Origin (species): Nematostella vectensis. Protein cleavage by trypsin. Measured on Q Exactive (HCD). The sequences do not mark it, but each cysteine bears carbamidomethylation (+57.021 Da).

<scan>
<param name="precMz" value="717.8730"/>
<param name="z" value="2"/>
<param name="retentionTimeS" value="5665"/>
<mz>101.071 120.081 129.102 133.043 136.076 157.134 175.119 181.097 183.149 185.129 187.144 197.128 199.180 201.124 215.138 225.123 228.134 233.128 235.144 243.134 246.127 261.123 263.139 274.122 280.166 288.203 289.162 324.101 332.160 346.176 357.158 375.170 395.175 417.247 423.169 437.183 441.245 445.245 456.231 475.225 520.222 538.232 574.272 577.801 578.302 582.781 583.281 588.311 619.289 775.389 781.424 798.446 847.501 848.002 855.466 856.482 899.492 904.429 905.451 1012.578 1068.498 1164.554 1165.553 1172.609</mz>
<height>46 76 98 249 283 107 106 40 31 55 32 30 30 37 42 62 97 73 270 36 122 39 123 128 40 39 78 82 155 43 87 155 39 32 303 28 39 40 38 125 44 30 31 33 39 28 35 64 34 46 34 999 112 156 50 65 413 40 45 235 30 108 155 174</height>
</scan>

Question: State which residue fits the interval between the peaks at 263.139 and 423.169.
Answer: Taking the difference yields 160.030, in agreement with cysteine (C) with carbamidomethylation, residue mass 160.031.

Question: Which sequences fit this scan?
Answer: VYCLTPLLGENR (prob. 99%)

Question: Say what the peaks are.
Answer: 133.04 immonium C(cam), 136.08 immonium Y, 175.12 y1+, 187.14 internal LT-CO, 197.13 internal LT-H2O, 215.14 internal LT, 235.14 a2+, 246.13 internal CL-CO, 263.14 b2+, 274.12 internal CL, 289.16 y2+, 324.10 internal YC, 357.16 internal CLT-H2O, 375.17 internal CLT, 395.18 a3+, 423.17 b3+, 437.18 internal YCL, 441.25 y8-H2O++, 475.23 y4+, 538.23 internal YCLT, 577.80 y10-H2O++, 578.30 y10-H2O++ 13C, 588.31 y5+, 619.29 b5-H2O+, 781.42 y7-NH3+, 798.45 y7+, 899.49 y8+, 1012.58 y9+, 1172.61 y10+

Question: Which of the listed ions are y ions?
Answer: y1, y2, y4, y5, y7, y8, y9 and y10.

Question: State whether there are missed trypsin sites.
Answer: Count: 0.

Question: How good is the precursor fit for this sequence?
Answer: The theoretical value, m/z 717.8741, yields a relative error of -1.6 ppm.

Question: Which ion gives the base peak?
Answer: Peak m/z 798.446 -> y7+: the last 7 residues (PLLGENR), charge 1+.